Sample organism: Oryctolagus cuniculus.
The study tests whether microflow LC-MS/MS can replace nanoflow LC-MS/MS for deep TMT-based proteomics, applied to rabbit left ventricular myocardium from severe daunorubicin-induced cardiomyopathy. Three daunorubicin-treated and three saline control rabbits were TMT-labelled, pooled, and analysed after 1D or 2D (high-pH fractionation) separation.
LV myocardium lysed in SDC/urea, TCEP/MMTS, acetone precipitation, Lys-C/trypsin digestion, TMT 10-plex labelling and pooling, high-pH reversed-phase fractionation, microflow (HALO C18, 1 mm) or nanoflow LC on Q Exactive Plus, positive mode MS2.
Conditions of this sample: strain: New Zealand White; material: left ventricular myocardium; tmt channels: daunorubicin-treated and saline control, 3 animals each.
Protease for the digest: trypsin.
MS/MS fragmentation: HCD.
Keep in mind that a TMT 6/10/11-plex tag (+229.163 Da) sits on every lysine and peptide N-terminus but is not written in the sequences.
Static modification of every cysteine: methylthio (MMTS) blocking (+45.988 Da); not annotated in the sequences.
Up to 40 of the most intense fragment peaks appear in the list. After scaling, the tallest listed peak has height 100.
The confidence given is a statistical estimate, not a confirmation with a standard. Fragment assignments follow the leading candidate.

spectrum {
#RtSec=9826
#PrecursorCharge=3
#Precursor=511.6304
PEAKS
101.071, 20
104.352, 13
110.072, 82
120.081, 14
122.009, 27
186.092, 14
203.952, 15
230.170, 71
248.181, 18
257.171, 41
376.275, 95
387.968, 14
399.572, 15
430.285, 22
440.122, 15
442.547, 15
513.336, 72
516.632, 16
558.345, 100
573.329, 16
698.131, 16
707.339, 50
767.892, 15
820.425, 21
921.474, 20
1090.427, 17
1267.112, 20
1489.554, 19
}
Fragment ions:
- 376.275: y1
- 513.336: y2
- 257.171: y2(2+)
- 430.285: b2
- 558.345: b3
- 707.339: b4
- 820.425: b5
- 921.474: b6
- 101.071: imm(Q)
- 110.072: imm(H)
- 230.170: whole tag
Top candidate: SIQCLTVHK
Estimated confidence: confident
Mods: only the fixed ones | Mass error: +4.8 ppm | Bonds covered: 7 of 8 | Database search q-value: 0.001 | Source protein: WD repeat-containing protein 1 (WDR1, G1SHS7) | Protein positions: 306-314 | Species: Oryctolagus cuniculus